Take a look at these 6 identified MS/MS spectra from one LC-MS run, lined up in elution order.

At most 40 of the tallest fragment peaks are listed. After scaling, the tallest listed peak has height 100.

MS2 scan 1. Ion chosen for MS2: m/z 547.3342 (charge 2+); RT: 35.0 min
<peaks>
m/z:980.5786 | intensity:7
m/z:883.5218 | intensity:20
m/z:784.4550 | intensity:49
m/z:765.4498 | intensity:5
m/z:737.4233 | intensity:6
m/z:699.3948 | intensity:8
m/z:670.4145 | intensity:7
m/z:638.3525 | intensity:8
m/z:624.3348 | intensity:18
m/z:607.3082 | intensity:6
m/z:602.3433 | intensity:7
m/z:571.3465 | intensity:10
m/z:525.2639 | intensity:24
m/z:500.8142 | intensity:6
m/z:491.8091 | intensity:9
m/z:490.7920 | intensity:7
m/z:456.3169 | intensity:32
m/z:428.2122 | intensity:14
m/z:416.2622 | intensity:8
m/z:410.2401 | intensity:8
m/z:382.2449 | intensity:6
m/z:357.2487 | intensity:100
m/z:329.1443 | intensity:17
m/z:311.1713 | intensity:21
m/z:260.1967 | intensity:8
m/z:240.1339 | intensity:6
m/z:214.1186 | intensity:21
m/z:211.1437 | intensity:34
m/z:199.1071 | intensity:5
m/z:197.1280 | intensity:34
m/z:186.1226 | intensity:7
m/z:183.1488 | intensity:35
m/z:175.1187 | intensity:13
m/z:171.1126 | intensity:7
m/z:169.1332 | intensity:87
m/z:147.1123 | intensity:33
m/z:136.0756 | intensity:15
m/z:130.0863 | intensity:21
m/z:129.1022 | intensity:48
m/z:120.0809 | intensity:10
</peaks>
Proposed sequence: IPVNVDVPIK (99%)
Modified residues: none
Matched intensity: 86%
Identified fragments: 129.1022 -> y1-H2O | 130.0863 -> y1-NH3 | 147.1123 -> y1 | 169.1332 -> PV-CO internal | 183.1488 -> a2 | 186.1226 -> VN-CO internal | 197.1280 -> PV internal | 211.1437 -> b2 | 214.1186 -> VN internal | 260.1967 -> y2 | 311.1713 -> PVN internal | 329.1443 -> NVD internal | 357.2487 -> y3 | 410.2401 -> PVNV internal | 428.2122 -> VNVD internal | 456.3169 -> y4 | 490.7920 -> y9 2+ | 525.2639 -> PVNVD internal | 571.3465 -> y5 | 624.3348 -> PVNVDV internal | 638.3525 -> b6 | 670.4145 -> y6 | 737.4233 -> b7 | 784.4550 -> y7 | 883.5218 -> y8 | 980.5786 -> y9

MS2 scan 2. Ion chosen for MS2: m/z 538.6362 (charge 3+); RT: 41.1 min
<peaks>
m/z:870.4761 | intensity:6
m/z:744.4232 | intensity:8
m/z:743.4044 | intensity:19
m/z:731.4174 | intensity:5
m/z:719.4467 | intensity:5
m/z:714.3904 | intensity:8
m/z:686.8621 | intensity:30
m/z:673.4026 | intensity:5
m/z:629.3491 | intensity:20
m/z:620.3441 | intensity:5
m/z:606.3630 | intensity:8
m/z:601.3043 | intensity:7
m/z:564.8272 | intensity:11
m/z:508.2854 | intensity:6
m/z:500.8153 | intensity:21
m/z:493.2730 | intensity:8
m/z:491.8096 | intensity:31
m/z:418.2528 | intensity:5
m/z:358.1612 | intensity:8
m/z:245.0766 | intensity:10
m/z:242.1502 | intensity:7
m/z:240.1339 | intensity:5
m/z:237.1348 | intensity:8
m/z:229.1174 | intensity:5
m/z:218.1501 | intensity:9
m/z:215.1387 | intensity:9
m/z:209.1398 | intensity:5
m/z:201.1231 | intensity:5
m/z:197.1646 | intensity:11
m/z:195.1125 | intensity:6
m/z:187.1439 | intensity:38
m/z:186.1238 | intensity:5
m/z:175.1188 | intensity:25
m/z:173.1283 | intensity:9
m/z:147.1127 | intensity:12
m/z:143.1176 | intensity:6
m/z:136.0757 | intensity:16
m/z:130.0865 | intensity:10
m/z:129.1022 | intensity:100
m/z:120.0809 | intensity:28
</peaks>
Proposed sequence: KIDELQGVIAESRR (99%)
Modified residues: none
Matched intensity: 28%
Identified fragments: 175.1188 -> y1 | 358.1612 -> IDE internal | 418.2528 -> y3 | 508.2854 -> y9 2+ | 564.8272 -> y10 2+ | 601.3043 -> y5-NH3 | 620.3441 -> y11-H2O 2+ | 629.3491 -> y11 2+ | 686.8621 -> y12 2+ | 714.3904 -> y6-NH3 | 731.4174 -> y6 | 743.4044 -> y13 2+ | 870.4761 -> y8-NH3

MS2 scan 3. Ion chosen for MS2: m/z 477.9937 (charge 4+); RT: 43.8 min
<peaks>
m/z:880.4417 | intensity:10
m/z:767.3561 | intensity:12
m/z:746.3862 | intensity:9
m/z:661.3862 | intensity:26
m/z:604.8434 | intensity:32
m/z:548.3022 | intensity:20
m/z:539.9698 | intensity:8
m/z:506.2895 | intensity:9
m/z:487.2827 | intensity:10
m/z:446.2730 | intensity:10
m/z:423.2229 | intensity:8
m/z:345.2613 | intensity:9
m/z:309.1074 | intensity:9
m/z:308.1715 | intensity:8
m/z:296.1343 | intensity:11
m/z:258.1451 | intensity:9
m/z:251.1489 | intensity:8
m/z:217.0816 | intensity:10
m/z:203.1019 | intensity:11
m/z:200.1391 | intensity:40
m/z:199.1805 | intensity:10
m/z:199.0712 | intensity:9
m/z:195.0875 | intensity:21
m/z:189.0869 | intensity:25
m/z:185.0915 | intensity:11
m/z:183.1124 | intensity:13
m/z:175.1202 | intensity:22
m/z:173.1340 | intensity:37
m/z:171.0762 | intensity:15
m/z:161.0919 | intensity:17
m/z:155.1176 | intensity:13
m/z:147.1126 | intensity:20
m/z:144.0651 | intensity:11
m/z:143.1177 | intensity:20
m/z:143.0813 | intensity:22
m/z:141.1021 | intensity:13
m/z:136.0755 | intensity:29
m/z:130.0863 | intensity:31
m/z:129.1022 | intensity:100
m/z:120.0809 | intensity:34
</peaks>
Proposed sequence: NIDTEEAKKLSEQFEK (90%)
Modified residues: none
Matched intensity: 36%
Identified fragments: 120.0809 -> immonium F | 129.1022 -> y1-H2O | 130.0863 -> y1-NH3 | 147.1126 -> y1 | 200.1391 -> a2 | 258.1451 -> y2-H2O | 423.2229 -> y3 | 767.3561 -> y6 | 880.4417 -> y7

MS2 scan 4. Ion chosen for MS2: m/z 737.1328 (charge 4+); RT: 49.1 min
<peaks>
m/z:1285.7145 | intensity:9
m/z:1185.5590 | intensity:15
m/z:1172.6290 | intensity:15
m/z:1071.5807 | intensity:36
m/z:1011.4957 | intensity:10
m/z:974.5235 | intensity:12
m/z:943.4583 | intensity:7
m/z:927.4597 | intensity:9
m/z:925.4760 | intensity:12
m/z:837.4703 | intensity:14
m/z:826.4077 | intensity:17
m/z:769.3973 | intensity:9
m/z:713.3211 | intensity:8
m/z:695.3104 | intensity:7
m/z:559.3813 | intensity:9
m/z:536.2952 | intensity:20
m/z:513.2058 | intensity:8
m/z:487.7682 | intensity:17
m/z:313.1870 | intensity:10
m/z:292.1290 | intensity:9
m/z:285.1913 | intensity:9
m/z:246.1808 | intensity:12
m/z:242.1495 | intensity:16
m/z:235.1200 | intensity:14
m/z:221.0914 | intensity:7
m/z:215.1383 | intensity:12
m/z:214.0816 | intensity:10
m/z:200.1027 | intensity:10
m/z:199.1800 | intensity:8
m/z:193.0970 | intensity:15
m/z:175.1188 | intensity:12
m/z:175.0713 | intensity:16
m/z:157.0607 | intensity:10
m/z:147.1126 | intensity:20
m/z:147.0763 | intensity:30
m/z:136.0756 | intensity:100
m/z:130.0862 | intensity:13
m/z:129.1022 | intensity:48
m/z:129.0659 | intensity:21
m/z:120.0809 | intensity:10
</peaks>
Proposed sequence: SSGGNGVRLDGGAGYAGAIITPHYDSLLVK (90%)
Modified residues: none
Matched intensity: 84%
Identified fragments: 129.0659 -> GA internal | 129.1022 -> y1-H2O | 130.0862 -> y1-NH3 | 136.0756 -> immonium Y | 147.0763 -> a2 | 147.1126 -> y1 | 157.0607 -> b2-H2O | 175.0713 -> b2 | 193.0970 -> GY-CO internal | 200.1027 -> AGA internal | 214.0816 -> b3-H2O | 215.1383 -> IT internal | 221.0914 -> GY internal | 235.1200 -> PH internal | 242.1495 -> GAI internal | 246.1808 -> y2 | 292.1290 -> AGY internal | 313.1870 -> AGAI internal | 487.7682 -> y8 2+ | 513.2058 -> PHYD internal | 536.2952 -> y9 2+ | 559.3813 -> y5 | 713.3211 -> PHYDSL internal | 837.4703 -> y7 | 943.4583 -> b10 | 974.5235 -> y8 | 1071.5807 -> y9 | 1172.6290 -> y10 | 1185.5590 -> b14 | 1285.7145 -> y11

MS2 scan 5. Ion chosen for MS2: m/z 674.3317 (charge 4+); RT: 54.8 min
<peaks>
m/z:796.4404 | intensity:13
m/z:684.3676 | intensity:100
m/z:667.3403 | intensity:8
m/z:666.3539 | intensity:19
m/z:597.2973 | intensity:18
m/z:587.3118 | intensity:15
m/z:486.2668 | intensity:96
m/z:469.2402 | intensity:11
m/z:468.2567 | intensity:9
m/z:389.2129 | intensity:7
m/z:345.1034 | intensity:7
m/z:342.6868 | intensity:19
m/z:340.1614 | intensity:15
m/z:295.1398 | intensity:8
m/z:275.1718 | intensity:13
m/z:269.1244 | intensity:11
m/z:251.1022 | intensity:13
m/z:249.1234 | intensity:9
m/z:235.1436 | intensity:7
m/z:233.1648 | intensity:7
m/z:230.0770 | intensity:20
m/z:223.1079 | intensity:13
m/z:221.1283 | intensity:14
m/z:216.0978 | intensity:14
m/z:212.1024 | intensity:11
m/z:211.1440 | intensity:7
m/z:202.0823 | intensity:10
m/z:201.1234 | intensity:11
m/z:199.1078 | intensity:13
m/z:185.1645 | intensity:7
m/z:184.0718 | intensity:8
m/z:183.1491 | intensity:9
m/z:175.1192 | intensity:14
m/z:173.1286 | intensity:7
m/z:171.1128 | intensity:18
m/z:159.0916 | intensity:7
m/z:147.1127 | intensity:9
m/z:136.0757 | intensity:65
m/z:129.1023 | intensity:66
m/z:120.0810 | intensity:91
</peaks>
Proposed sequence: NDDEDAIHKLYSYVTFVPTPNGAK (90%)
Modified residues: none
Matched intensity: 83%
Identified fragments: 120.0810 -> immonium F | 129.1023 -> y1-H2O | 136.0757 -> immonium Y | 147.1127 -> y1 | 171.1128 -> PT-CO internal | 199.1078 -> PT internal | 201.1234 -> y2-NH3 | 202.0823 -> a2 | 212.1024 -> PN internal | 221.1283 -> TF-CO internal | 223.1079 -> YS-CO internal | 230.0770 -> b2 | 249.1234 -> TF internal | 251.1022 -> YS internal | 269.1244 -> PNG internal | 275.1718 -> y3 | 340.1614 -> PNGA internal | 342.6868 -> y7 2+ | 345.1034 -> b3 | 389.2129 -> y4 | 469.2402 -> y5-NH3 | 486.2668 -> y5 | 587.3118 -> y6 | 666.3539 -> y7-H2O | 667.3403 -> y7-NH3 | 684.3676 -> y7

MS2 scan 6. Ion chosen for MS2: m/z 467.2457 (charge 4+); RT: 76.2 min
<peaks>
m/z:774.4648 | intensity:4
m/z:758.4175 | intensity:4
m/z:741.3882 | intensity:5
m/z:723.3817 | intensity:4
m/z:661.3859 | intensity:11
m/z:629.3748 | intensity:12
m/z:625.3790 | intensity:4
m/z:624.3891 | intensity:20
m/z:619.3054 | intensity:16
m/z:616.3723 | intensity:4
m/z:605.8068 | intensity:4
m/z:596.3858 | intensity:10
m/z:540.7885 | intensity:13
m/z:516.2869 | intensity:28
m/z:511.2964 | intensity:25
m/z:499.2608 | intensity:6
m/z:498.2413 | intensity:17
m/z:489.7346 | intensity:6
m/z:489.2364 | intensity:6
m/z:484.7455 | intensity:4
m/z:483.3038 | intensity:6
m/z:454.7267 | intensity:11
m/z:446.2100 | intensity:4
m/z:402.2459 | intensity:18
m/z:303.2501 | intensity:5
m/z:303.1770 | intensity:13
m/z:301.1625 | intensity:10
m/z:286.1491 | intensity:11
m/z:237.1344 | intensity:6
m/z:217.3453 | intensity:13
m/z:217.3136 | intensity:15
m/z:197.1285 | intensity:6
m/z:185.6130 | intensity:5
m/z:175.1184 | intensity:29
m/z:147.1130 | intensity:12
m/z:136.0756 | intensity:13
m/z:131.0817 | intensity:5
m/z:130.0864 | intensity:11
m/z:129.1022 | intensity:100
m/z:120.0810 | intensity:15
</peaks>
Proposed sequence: RRNHSQESLELNVQR (99%)
Modified residues: none
Matched intensity: 36%
Identified fragments: 175.1184 -> y1 | 286.1491 -> y2-NH3 | 303.1770 -> y2 | 402.2459 -> y3 | 446.2100 -> b7-NH3 2+ | 454.7267 -> b7 2+ | 489.2364 -> b8-H2O 2+ | 489.7346 -> b8-NH3 2+ | 498.2413 -> b8 2+ | 499.2608 -> y4-NH3 | 516.2869 -> y4 | 619.3054 -> b10 2+ | 629.3748 -> y5 | 741.3882 -> y6-NH3 | 758.4175 -> y6

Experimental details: Cleaved with trypsin. The mass spectrometer used was Q Exactive, with HCD as the fragmentation method.